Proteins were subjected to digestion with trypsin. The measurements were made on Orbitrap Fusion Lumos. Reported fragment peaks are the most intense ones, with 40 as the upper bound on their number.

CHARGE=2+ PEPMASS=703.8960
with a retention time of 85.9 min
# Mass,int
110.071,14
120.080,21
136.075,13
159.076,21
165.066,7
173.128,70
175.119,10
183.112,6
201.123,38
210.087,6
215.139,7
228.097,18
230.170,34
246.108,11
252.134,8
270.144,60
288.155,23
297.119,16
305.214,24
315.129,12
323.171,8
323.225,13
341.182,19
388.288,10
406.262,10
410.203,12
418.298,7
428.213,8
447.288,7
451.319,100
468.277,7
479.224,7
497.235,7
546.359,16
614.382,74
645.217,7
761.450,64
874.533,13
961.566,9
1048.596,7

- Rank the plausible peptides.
  SLSASSLFYK(tmtpro)
Confidence in the match: secure

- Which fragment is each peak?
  {"immonium F": 120.080, "immonium Y": 136.075, "internal-SA": 159.076, "a2": 173.128, "b2-18": 183.112, "b2": 201.123, "internal-SAS-18": 228.097, "internal-SAS": 246.108, "b3-18": 270.144, "b3": 288.155, "intact tag": 305.214, "b4-18": 341.182, "b5-18": 428.213, "y1": 451.319, "y2": 614.382, "y3": 761.450, "y4": 874.533, "y5": 961.566, "y6": 1048.596}

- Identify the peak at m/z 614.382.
  The identity of the m/z 614.382 peak is y2: the last 2 residues (YK), charge 1+.